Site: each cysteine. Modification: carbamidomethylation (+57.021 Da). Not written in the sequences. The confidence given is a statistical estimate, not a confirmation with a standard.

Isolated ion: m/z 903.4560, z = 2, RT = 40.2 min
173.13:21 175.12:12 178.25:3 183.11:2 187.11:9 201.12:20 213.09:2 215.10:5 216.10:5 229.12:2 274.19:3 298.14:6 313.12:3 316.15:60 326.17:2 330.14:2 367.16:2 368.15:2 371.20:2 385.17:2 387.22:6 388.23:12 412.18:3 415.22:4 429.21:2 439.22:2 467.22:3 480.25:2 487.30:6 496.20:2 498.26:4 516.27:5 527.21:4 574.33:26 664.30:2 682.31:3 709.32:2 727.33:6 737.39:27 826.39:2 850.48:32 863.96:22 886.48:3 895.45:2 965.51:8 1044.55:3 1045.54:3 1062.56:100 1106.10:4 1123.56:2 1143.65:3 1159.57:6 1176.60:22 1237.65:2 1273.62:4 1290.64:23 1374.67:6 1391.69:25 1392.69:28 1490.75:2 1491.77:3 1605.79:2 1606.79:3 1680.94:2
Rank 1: SLDVTNNPDLYSVNVR
ID confidence: firm, 99%
Precursor mass error: +1.1 ppm; Matched intensity: 87%; Bond coverage: 14 of 15; Observed mass: 1804.897 Da
Ion assignments: [(173.13, "a2"), (175.12, "y1"), (183.11, "b2-H2O"), (187.11, "internal SV"), (201.12, "b2"), (213.09, "internal PD"), (215.10, "internal DV"), (216.10, "internal TN"), (229.12, "internal LD"), (274.19, "y2"), (298.14, "b3-H2O"), (316.15, "b3"), (326.17, "internal PDL"), (330.14, "internal TNN"), (371.20, "y3-NH3"), (387.22, "a4"), (388.23, "y3"), (415.22, "b4"), (429.21, "internal VTNN"), (487.30, "y4"), (498.26, "b5-H2O"), (516.27, "b5"), (574.33, "y5"), (727.33, "b7-NH3"), (737.39, "y6"), (850.48, "y7"), (965.51, "y8"), (1044.55, "y9-H2O"), (1045.54, "y9-NH3"), (1062.56, "y9"), (1159.57, "y10-NH3"), (1176.60, "y10"), (1273.62, "y11-NH3"), (1290.64, "y11"), (1374.67, "y12-NH3"), (1391.69, "y12"), (1392.69, "y12 isotope"), (1490.75, "y13"), (1605.79, "y14"), (1606.79, "y14 isotope")]

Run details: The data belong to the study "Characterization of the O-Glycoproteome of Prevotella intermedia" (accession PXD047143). The biological source of the sample is Prevotella intermedia ATCC 25611 = DSM 20706. The digestion used trypsin. The spectra were recorded on Orbitrap Fusion Lumos.